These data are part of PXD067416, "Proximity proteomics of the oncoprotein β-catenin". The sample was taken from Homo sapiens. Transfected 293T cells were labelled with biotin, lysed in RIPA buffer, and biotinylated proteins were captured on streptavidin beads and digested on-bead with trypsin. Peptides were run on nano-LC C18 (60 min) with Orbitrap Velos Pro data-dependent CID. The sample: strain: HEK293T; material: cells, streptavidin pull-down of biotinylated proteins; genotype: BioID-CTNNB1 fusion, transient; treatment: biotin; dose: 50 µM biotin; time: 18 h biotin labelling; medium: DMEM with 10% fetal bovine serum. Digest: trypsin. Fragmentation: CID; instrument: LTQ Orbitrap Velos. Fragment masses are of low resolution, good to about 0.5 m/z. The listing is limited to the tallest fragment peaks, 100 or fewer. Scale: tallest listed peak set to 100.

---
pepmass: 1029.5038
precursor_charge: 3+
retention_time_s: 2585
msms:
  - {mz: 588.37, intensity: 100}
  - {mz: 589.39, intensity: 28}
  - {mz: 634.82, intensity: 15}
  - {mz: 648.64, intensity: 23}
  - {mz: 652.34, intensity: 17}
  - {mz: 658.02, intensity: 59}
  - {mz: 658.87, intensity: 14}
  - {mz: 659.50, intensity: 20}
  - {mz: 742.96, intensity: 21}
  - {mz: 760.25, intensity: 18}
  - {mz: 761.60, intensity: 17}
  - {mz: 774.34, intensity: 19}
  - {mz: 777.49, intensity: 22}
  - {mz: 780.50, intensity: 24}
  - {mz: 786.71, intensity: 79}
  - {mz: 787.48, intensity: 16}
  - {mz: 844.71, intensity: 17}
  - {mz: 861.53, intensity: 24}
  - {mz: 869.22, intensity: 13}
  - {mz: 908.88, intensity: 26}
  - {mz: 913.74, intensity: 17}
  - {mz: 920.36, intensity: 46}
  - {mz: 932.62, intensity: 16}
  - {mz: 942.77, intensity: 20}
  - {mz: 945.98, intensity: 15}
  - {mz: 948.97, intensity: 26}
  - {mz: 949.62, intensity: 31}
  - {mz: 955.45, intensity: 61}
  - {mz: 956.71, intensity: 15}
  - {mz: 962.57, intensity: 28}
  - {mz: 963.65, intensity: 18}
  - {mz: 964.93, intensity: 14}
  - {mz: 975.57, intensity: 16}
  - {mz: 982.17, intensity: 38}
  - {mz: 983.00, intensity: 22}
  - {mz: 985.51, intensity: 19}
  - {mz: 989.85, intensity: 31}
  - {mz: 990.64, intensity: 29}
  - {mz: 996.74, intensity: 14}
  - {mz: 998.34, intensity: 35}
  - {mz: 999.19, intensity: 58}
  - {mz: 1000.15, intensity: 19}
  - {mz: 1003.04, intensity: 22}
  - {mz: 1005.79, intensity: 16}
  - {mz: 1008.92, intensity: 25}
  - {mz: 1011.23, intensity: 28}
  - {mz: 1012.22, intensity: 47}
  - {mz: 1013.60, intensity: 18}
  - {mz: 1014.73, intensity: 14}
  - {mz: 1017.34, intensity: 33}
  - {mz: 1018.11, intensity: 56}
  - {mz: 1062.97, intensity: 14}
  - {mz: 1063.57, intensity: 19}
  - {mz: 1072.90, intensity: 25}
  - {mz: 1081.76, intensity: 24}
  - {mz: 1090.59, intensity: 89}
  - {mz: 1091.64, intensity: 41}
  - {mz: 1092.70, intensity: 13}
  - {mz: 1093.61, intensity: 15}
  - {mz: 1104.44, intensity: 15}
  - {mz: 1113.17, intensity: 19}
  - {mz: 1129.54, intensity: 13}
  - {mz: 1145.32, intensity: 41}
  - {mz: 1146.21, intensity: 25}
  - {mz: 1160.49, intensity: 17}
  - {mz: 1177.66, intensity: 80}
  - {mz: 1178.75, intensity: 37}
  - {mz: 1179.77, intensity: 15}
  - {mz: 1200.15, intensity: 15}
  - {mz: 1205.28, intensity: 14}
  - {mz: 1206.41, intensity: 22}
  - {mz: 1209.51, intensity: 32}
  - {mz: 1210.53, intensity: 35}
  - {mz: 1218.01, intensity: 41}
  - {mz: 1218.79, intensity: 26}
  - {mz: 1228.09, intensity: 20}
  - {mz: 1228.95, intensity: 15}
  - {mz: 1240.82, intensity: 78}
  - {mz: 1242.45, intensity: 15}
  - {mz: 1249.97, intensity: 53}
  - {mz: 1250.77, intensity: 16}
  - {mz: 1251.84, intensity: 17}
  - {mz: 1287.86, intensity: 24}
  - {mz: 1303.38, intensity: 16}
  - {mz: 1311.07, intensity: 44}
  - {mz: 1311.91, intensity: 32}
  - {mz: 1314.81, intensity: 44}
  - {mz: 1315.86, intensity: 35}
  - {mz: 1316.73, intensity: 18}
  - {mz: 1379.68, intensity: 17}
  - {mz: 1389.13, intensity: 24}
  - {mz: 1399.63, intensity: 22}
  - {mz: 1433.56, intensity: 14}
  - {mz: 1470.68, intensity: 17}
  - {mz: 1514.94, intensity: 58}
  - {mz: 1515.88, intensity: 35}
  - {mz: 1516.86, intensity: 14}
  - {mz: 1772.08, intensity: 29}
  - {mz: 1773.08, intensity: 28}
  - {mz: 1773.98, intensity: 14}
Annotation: 588.37: y6 | 659.50: y7 +A | 861.53: y9 +TT | 962.57: y10 +T | 1090.59: y12 +GA | 1177.66: y13 +S | 1314.81: y14 +H | 658.02: y14²⁺ | 786.71: y17²⁺ +SGI | 982.17: y20²⁺ +YLD | 1218.01: y24²⁺ | 1311.07: y25²⁺ +W | 1379.68: y26²⁺ +H | 920.36: y26³⁺ | 652.34: b6 | 780.50: b7 +Q | 955.45: b17²⁺ | 999.19: b18²⁺ +S | 1062.97: b20²⁺ +GA | 1249.97: b24²⁺ | 1470.68: b29²⁺ | 742.96: y16²⁺ or b21³⁺ | 589.39: y6 13C | 963.65: y10 13C | 1091.64: y12 13C | 1178.75: y13 13C | 1315.86: y14 13C
Leading candidate: AAVSHWQQQ[Deamidated]SYLDSGIHSGATTTAPSLSGK (possible, 45%); else AAVSHWQQ[Deamidated]QSYLDSGIHSGATTTAPSLSGK (unlikely, 30%); else AAVSHWQ[Deamidated]QQSYLDSGIHSGATTTAPSLSGK (unlikely, 10%); else none of these (unlikely, 15%)
The peaks do not settle the modification site.
Organism: Homo sapiens
Measured neutral mass: 3085.490 Da